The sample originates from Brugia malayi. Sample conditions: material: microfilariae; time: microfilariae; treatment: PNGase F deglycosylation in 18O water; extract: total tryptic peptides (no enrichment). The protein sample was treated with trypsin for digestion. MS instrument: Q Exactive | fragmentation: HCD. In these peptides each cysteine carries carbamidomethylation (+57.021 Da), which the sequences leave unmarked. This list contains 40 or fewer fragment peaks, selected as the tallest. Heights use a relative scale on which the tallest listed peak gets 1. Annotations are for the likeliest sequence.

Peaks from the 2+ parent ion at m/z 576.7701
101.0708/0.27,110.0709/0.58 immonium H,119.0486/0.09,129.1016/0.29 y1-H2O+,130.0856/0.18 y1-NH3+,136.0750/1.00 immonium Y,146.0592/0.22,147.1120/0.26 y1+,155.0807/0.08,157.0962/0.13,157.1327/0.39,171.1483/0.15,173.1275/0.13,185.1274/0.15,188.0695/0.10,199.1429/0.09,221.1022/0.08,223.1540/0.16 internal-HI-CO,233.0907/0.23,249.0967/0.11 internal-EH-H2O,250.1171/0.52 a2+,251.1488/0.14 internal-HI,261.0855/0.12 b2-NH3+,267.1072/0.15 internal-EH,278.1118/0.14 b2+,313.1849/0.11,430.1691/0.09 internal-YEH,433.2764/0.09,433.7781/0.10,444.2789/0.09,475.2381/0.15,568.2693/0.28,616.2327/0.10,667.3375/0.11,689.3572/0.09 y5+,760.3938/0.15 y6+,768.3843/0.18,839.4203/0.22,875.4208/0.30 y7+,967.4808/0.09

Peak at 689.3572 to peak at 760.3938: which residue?
The gap amounts to 71.0366; the matching residue is alanine (A) at residue mass 71.0371.

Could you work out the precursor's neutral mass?
Subtract 1.00728 from the m/z and multiply the result by 2: 1151.526 Da.

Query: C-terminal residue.
K, that is, lysine.

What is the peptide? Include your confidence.
NYDAYEHIK
Posterior probability: 99%
Looks chimeric with: ALQATVGNSYK, 2+, precursor 576.31. Ions: 185.1274 b2+, 313.1849 b3+, 568.2693 y5+, 667.3375 y6+, 768.3843 y7+, 839.4203 y8+, 967.4808 y9+